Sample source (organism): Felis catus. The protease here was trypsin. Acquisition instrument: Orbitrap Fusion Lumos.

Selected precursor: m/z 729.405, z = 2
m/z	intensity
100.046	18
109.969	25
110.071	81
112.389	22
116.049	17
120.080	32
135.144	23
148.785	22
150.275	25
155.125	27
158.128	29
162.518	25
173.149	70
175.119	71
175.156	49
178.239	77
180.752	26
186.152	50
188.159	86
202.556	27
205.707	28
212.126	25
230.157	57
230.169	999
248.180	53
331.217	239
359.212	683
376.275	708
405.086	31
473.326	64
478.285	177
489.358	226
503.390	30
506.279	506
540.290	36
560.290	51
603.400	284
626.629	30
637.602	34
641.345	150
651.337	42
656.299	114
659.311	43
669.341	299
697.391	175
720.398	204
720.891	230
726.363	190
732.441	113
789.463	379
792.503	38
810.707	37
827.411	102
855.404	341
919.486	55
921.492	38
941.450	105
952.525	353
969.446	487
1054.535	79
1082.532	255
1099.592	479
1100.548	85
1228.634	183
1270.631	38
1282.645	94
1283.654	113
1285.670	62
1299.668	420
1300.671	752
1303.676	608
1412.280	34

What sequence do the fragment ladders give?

Precursor neutral mass is 1456.795 Da (m/z 729.405, charge state 2+).

For the y series, read from the C-terminus and start from water plus a proton (19.018):
y1 376.275: +357.257 = K(+229.16)
y2 489.358: +113.083 = L/I
y3 603.400: +114.042 = N
y4 732.441: +129.041 = E
y5 789.463: +57.022 = G
y6 952.525: +163.062 = Y
y7 1099.592: +147.067 = F
From the last y ion to the intact peptide (MH+): 358.21 = E with the terminal +229.16

Reading from the N-terminal end, the b series starts at a proton (1.007):
b1 359.212: +358.205 = E with the terminal +229.16
b2 506.279: +147.067 = F
b3 669.341: +163.062 = Y
b4 726.363: +57.022 = G
b5 855.404: +129.041 = E
b6 969.446: +114.042 = N
b7 1082.532: +113.086 = L/I
From the last b ion up to MH+ less water: 357.26 = K(+229.16)

The peptide matched here is (tmt)-EFYGENIK(tmt); its mass is calculated as 1456.797 Da. The mass differences alone cannot distinguish L from I.

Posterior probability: 99%
Annotation: imm(F) at 120.080; whole tag at 230.169; a1 at 331.217; b1 at 359.212; y1 at 376.275; a2 at 478.285; y2 at 489.358; b2 at 506.279; y3 at 603.400; a3 at 641.345; b3-H2O at 651.337; b3 at 669.341; p-H2O^2 at 720.398; p-NH3^2 at 720.891; b4 at 726.363; y4 at 732.441; y5 at 789.463; a5 at 827.411; b5 at 855.404; a6 at 941.450; y6 at 952.525; b6 at 969.446; a7 at 1054.535; b7 at 1082.532; y7 at 1099.592